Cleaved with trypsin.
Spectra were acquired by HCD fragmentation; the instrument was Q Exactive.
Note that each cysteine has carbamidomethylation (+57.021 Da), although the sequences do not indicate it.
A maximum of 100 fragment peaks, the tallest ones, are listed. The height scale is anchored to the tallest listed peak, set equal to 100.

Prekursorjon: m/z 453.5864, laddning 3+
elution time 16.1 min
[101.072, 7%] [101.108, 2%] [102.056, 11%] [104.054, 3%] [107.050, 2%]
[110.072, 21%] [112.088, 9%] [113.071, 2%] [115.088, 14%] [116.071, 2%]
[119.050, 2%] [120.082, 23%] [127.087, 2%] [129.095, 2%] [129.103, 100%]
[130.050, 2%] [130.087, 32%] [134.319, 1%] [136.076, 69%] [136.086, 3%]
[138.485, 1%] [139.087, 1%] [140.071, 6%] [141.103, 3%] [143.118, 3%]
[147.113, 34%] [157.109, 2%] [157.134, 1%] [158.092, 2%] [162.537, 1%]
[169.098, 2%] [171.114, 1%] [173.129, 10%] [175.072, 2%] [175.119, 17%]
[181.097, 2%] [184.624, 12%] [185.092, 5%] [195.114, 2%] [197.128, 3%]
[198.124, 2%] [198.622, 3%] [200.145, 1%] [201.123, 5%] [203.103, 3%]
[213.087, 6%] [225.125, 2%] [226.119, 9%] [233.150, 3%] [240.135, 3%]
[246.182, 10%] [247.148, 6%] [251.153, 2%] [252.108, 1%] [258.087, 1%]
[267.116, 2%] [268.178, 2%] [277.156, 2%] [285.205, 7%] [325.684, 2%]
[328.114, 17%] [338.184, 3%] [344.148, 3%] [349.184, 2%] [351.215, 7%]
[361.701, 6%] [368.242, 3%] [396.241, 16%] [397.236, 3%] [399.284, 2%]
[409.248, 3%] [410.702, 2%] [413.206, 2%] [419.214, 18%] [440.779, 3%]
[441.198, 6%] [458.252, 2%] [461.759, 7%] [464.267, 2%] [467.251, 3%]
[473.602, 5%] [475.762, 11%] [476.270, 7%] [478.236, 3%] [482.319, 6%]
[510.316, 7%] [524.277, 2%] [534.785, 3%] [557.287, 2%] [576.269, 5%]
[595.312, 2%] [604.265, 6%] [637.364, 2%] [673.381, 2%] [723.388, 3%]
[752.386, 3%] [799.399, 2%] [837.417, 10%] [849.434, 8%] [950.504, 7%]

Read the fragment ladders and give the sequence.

Precursor: m/z 453.5864; charge: 3+; neutral mass: 1357.737 Da.

y series, C-terminal end first, starting from the mass of water plus a proton (19.018):
y1 147.113: +128.095 = K
y2 246.182: +99.069 = V
y3 409.248: +163.066 = Y
y5 637.364: +228.116 = perhaps D + L/I, or E + V (order unknown)
y6 752.386: +115.022 = D
y7 849.434: +97.048 = P
End of the y ladder to MH+: 509.31 = residues left unassigned

Reading the b ions from the N-terminus, with a proton (1.007) as the start:
b2 285.205: +284.198 = perhaps K + R (order unknown)
b4 510.316: +225.111 = perhaps P + Q (order unknown)
b ion 837.417: +327.101 = residues left unassigned
b ion 950.504: +113.087 = L/I
Subtracting water and the last b ion from MH+: 390.23 = residues left unassigned

Given the precursor mass, the b ion at 837.417 and the y ion at 637.364 break bonds that are 115.03 apart: D

What the steps support is <284.198><225.111>PDDLYVK; they leave the rest open. Mass does not tell L from I, so L stands for either.

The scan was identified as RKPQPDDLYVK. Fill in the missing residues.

284.198: RK, 284.196 by calculation
225.111: PQ, 225.111 by calculation
Whole peptide: calculated 1357.735 Da, measured 1357.737.

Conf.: almost certain, 99%
Marked peaks:
101.072 immonium Q
101.108 immonium K
112.088 immonium R-NH3
129.103 y1-H2O
130.087 y1-NH3
136.076 immonium Y
147.113 y1
246.182 y2
247.148 b4-NH3(2+)
268.178 b2-NH3
285.205 b2
328.114 internal-PDD
344.148 internal-DDL
361.701 b6(2+)
409.248 y3
410.702 b7-NH3(2+)
419.214 b7(2+)
441.198 internal-PDDL
467.251 b8-NH3(2+)
475.762 b8(2+)
482.319 a4
510.316 b4
557.287 b9(2+)
604.265 internal-PDDLY
637.364 y5
752.386 y6
837.417 b7
849.434 y7
950.504 b8